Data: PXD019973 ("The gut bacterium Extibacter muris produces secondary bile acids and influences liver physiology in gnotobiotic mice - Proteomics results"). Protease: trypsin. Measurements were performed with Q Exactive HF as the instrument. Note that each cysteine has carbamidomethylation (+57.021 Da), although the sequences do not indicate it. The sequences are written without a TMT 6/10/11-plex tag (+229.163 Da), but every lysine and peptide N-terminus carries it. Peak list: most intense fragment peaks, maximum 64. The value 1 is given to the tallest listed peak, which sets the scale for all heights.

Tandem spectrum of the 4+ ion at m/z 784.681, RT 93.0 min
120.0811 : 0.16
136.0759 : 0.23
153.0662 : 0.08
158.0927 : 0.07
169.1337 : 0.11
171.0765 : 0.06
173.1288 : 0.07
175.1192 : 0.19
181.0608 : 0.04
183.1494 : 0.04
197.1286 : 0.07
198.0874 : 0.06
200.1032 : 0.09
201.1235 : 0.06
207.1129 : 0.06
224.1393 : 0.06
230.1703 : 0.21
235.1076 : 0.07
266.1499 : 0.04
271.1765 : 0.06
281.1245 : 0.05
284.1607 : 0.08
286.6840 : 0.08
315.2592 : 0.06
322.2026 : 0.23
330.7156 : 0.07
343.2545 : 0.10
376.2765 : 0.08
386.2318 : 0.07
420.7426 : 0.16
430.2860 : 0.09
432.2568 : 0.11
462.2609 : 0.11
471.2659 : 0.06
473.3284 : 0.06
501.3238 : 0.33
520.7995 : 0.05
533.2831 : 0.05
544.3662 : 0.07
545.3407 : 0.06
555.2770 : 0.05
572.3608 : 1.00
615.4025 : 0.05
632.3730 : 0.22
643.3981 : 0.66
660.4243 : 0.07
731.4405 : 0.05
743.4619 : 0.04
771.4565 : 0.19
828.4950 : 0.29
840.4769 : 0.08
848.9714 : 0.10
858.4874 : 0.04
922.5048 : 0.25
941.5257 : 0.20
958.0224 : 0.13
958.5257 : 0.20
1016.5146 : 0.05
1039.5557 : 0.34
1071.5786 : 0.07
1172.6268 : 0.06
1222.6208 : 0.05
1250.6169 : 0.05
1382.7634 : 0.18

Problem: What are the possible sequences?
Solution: LSAAAQSTVYAFSARPLTGGEPVSLGSLR
Confidence in the match: confident, 99%

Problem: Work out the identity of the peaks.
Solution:
* 175.1192 = y1
* 432.2568 = y4
* 545.3407 = y5
* 632.3730 = y6
* 731.4405 = y7
* 828.4950 = y8
* 1071.5786 = y11
* 1172.6268 = y12
* 1382.7634 = y14
* 848.9714 = y17^2
* 922.5048 = y18^2
* 958.0224 = y19^2
* 1039.5557 = y20^2
* 343.2545 = b1
* 430.2860 = b2
* 501.3238 = b3
* 572.3608 = b4
* 643.3981 = b5
* 771.4565 = b6
* 858.4874 = b7
* 158.0927 = y1-NH3
* 271.1765 = y2-NH3
* 840.4769 = b7-H2O
* 941.5257 = b8-H2O
* 315.2592 = a1
* 473.3284 = a3
* 544.3662 = a4
* 615.4025 = a5
* 743.4619 = a6
* 169.1337 = internal PV-CO
* 173.1288 = internal TV-CO
* 197.1286 = internal PV
* 200.1032 = internal AQ
* 201.1235 = internal TV
* 207.1129 = internal YA-CO
* 235.1076 = internal YA
* 266.1499 = internal PVS-H2O
* 284.1607 = internal PVS
* 555.2770 = internal PLTGGE
* 120.0811 = F immonium
* 136.0759 = Y immonium
* 230.1703 = intact tag
* 958.5257 = y19^2 13C

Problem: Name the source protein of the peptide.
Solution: Glutathione peroxidase 1 (Gpx1, P11352), residues 6 to 34.

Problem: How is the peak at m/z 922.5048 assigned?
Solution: That peak, m/z 922.5048, is y18^2: the last 18 residues (FSARPLTGGEPVSLGSLR), charge 2+.

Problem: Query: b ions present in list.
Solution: b1, b2, b3, b4, b5, b6 and b7.

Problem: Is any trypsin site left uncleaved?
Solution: No missed cleavages.